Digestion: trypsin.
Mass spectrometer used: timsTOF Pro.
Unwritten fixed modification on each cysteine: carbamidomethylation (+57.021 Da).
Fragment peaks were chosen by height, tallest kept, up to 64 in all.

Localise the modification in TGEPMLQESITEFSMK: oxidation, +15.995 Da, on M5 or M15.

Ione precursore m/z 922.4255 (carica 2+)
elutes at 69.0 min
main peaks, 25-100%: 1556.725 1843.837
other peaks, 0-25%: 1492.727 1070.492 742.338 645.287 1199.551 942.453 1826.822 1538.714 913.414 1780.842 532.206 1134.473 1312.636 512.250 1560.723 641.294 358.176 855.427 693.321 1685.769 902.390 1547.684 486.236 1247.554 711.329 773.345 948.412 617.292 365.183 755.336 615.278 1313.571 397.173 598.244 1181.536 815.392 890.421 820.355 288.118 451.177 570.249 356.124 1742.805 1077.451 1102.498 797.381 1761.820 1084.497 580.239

M5 accounts for b6 at 645.287, y6 at 742.338 and y10 at 1199.551, which M15 cannot do. It sits on M5: TGEPM(+15.99)LQESITEFSMK.

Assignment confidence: near certain
Annotated peaks:
y3 365.183
y4 512.250
y5 641.294
y6 742.338
y7 855.427
y8 942.453
y10 1199.551
y11 1312.636
y13 1556.725
y14 1685.769
y15 1742.805
b3 288.118
b5 532.206
b6 645.287
b7 773.345
b8 902.390
b10 1102.498
y10-18 1181.536
y13-64 1492.727
y13-18 1538.714
b7-18 755.336
b10-18 1084.497
a6 617.292
prec-64^2 890.421
prec-18^2 913.414
prec 1843.837
int. PM(+15.99)L 358.176
int. PM(+15.99)LQ 486.236
int. PM(+15.99)LQE 615.278